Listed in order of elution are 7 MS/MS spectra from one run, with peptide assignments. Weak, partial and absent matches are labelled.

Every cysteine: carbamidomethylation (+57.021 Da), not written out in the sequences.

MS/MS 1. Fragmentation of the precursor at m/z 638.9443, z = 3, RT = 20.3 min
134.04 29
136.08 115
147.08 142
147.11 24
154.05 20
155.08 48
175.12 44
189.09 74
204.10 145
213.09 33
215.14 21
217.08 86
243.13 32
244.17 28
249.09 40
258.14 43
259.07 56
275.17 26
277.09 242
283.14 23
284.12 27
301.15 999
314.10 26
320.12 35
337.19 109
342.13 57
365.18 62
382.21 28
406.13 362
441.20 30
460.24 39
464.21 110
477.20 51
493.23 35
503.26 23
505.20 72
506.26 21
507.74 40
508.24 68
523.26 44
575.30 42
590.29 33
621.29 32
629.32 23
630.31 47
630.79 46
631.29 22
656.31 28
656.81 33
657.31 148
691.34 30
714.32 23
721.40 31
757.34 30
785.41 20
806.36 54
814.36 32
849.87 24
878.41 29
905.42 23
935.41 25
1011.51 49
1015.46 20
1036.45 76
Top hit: SEANSN(+0.98)GENPEKPGCPAR
Assignment confidence: favoured
Next best: SEANSNGEN(+0.98)PEKPGCPAR - outside chance
Marked peaks, assuming the first:
657.31 → y6
217.08 → b2
189.09 → a2
1011.51 → y9
175.12 → y1
656.81 → y12(2+) 13C
814.36 → y15(2+)
757.34 → y14(2+)
656.31 → y12(2+)
849.87 → y16(2+)
506.26 → y9(2+)
785.41 → y7

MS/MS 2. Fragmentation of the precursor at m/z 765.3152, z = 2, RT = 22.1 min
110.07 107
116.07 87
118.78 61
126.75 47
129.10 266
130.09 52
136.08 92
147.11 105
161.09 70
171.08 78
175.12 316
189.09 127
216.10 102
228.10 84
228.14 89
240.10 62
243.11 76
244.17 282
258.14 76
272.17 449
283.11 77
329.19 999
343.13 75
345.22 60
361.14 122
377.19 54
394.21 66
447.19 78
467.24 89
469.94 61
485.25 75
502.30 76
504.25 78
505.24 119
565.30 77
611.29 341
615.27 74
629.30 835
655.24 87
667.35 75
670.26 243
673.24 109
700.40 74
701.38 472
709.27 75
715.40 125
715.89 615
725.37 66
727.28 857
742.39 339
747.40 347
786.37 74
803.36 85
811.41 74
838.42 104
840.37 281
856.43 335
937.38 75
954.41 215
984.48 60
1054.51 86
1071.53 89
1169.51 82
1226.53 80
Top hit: STGDSQNLGSSS(+79.97)PGR
Assignment confidence: probable
Next best: STGDSQNLGSS(+79.97)SPGR - outside chance
Marked peaks, assuming the first:
329.19 → y3
727.28 → y7
629.30 → y7-H3PO4
742.39 → y8-H3PO4
856.43 → y9-H3PO4
175.12 → y1
840.37 → y8
670.26 → y6
954.41 → y9
189.09 → b2
361.14 → b4
673.24 → b7-NH3
216.10 → internal SQ
1071.53 → y11-H3PO4
228.14 → internal NL
803.36 → b8
228.10 → b3-H2O
1169.51 → y11
171.08 → b2-H2O
258.14 → internal LGS
243.11 → internal QN
709.27 → y7-H2O
343.13 → b4-H2O
485.25 → y5-H3PO4
937.38 → y9-NH3
161.09 → a2
984.48 → y10-H3PO4

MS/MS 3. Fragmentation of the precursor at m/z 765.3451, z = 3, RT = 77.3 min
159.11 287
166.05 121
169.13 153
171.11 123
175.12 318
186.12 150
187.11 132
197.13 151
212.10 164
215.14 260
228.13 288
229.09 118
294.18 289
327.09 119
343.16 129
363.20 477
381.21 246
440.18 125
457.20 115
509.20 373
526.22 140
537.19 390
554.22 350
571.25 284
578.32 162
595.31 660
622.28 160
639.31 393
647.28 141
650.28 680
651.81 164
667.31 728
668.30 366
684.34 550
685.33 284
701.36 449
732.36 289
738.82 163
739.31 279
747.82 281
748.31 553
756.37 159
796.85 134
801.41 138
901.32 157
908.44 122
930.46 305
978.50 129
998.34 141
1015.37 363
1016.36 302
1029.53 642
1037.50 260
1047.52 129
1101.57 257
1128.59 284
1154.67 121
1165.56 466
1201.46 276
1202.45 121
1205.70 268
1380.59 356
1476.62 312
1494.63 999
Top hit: LNDNGGLPPVSVDTEESHDSNP selected as M+1
Assignment confidence: uncertain
Marked peaks:
1494.63 → y14-H2O
667.31 → b7-NH3
595.31 → internal PPVSVD
748.31 → y14-NH3(2+)
684.34 → b7
554.22 → b6-NH3
294.18 → internal PPV
228.13 → b2
571.25 → b6
747.82 → y14-H2O(2+)
381.21 → internal PPVS
212.10 → y2-H2O
343.16 → b3
1047.52 → b11-NH3
440.18 → b4-NH3
229.09 → internal NGG
457.20 → b4

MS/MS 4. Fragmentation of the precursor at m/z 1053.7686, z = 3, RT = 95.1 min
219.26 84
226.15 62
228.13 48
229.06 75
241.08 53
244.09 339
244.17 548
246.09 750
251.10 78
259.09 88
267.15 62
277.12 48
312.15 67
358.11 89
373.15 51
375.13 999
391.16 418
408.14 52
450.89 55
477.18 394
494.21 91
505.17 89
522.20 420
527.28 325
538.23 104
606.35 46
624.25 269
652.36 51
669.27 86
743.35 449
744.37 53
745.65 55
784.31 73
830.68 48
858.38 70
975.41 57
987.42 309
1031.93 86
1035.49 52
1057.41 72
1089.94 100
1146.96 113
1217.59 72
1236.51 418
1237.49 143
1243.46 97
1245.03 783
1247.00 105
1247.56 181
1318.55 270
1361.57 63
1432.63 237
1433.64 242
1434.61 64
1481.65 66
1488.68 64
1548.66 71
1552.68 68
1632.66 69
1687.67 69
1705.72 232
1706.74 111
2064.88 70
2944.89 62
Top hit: MNEFFPVDDNNEGTDADMKEDSEGPEPK selected as M+2
Assignment confidence: secure
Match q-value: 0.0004
Marked peaks:
375.13 → b3
1245.03 → y23(2+)
246.09 → b2
244.17 → y2
743.35 → y7
522.20 → b4
1236.51 → y23-NH3(2+)
391.16 → internal NEF
244.09 → internal NE
527.28 → y5
987.42 → y9
1318.55 → y24(2+)
1433.64 → y13 13C
1432.63 → y13
1705.72 → y16
1146.96 → y21(2+)
538.23 → internal NEFF
494.21 → a4
358.11 → b3-NH3
505.17 → b4-NH3
1031.93 → y19(2+)
669.27 → b5
229.06 → b2-NH3
858.38 → y8
312.15 → internal PVD
1361.57 → y12
226.15 → y2-H2O
373.15 → internal NEF-H2O
277.12 → internal EF

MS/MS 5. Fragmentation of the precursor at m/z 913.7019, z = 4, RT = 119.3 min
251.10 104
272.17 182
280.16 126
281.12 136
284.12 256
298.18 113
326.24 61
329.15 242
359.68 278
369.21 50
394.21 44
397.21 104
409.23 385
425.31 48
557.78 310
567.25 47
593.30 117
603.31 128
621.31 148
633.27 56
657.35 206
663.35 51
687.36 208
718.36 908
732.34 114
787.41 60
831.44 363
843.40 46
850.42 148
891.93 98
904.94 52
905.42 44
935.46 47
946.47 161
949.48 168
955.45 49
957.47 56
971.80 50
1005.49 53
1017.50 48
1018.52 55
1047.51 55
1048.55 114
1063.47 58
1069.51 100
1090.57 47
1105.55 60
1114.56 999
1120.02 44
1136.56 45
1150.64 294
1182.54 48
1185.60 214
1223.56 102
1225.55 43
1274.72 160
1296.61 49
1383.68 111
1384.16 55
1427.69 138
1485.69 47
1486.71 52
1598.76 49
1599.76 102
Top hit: DVNPSILFSSQQEHQDTLALGGQAPADLPPDHPR selected as M+1
Assignment confidence: probable
Marked peaks:
1114.56 → y10
718.36 → y6
409.23 → y3
831.44 → y7
557.78 → y10(2+)
359.68 → y6(2+)
284.12 → internal PAD
329.15 → b3
1185.60 → y11
272.17 → y2
946.47 → y8
621.31 → y5
1427.69 → y14
603.31 → y5-H2O
280.16 → internal PSI-H2O
593.30 → y11(2+)
298.18 → internal PSI
397.21 → internal PADL
1018.52 → y9 13C
1017.50 → y9

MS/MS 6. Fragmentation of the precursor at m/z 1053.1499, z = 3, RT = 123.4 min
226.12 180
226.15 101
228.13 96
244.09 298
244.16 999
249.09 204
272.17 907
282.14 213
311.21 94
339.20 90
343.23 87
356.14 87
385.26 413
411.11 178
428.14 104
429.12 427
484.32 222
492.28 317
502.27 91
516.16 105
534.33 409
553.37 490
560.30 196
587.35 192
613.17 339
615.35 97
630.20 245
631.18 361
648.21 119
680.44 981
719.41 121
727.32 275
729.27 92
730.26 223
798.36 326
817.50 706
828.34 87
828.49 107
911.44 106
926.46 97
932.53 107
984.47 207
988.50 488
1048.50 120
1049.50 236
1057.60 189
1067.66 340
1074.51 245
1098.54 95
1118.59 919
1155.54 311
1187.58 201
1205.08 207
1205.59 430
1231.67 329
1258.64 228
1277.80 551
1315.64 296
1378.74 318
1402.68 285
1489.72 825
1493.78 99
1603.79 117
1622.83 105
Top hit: QDSDSDVVDVEDTEQDFIGEDHPVVIPR selected as M+2
Assignment confidence: secure
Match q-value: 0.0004
Marked peaks:
680.44 → y6
1118.59 → y10
272.17 → y2
817.50 → y7
1205.59 → y21(2+) 13C
429.12 → b4-NH3
385.26 → y3
631.18 → b6-NH3
1231.67 → y11
1378.74 → y12
1155.54 → y20(2+)
244.09 → b2
630.20 → b6-H2O
730.26 → b7-NH3
484.32 → y4
1205.08 → y21(2+)
1048.50 → y18(2+)
648.21 → b6
932.53 → y8
516.16 → b5-NH3
428.14 → b4-H2O
1493.78 → y13
926.46 → y16(2+)
729.27 → b7-H2O
828.34 → b8-H2O

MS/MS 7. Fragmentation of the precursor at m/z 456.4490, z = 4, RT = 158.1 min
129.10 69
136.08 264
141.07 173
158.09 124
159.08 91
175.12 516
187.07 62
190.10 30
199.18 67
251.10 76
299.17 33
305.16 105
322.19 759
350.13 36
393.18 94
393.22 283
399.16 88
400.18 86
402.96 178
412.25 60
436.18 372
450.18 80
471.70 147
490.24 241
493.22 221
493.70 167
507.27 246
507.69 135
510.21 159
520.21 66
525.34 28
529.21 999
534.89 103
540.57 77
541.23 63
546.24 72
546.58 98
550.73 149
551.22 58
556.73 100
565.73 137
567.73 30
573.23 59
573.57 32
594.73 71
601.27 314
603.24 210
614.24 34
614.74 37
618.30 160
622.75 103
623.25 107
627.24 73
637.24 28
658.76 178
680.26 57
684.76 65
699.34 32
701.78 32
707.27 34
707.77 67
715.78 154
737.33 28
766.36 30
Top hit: ADYAQLLEDMQNAFR and a calcium ion in place of two protons (+37.947 Da), position not fixed by the fragments
Assignment confidence: probable
Marked peaks:
322.19 → y2
175.12 → y1
393.22 → y3
136.08 → imm. Y
507.27 → y4
490.24 → y4-NH3
618.30 → y5-NH3
158.09 → y1-NH3
305.16 → y2-NH3
159.08 → a2
187.07 → b2
350.13 → b3
766.36 → y6
737.33 → y12(2+)

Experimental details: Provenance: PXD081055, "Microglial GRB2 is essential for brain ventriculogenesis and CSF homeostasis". Organism: Mus musculus. The sample: material: whole brain; genotype: wild type (Grb2 fl/fl control). Proteins were cut into peptides with trypsin. Instrument: Q Exactive Plus; fragmentation: HCD.